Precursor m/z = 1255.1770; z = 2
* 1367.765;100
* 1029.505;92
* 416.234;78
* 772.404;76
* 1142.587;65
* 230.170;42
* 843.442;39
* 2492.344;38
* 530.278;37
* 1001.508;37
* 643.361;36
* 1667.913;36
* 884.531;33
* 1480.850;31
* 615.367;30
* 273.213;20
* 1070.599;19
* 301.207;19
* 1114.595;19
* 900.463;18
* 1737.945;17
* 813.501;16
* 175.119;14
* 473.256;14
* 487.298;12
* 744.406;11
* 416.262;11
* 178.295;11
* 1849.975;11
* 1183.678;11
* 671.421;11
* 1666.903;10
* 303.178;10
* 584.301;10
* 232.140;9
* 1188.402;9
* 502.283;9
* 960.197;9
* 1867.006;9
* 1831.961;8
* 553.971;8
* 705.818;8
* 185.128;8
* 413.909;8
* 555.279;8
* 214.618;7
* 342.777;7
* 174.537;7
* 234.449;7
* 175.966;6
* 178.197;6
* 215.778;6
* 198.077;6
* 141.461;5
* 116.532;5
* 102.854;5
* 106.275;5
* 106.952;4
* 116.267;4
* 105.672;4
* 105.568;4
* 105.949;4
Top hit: [TMT6plex]-ADGGLEAGELPSIGEAAAALALAGR, confident
Precursor error: +0.3 ppm | Bond coverage: 20 of 24 | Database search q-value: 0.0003 | Precursor neutral mass: 2508.339 Da
Annotated peaks: 1367.77: y15, 1029.51: b9, 416.23: b2, 772.40: b6, 1142.59: b10, 230.17: cleaved tag, 843.44: b7, 530.28: b4, 1001.51: a9, 643.36: b5, 884.53: y10, 1480.85: y16, 615.37: a5, 273.21: a1, 1070.60: y12, 301.21: b1, 1114.60: a10, 900.46: b8, 1737.95: y19, 813.50: y9, 175.12: y1, 473.26: b3, 487.30: y5, 744.41: a6, 416.26: y4, 1849.98: y20-NH3, 1183.68: y13, 671.42: y7, 1666.90: y18, 303.18: y3, 232.14: y2, 502.28: a4, 1867.01: y20, 185.13: int. AL, 555.28: int. PSIGEA

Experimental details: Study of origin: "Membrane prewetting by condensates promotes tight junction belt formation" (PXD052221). Sample from Canis lupus familiaris. Sample conditions: strain: MDCK-II. For digestion, trypsin was used. Which instrument? Orbitrap Fusion Lumos.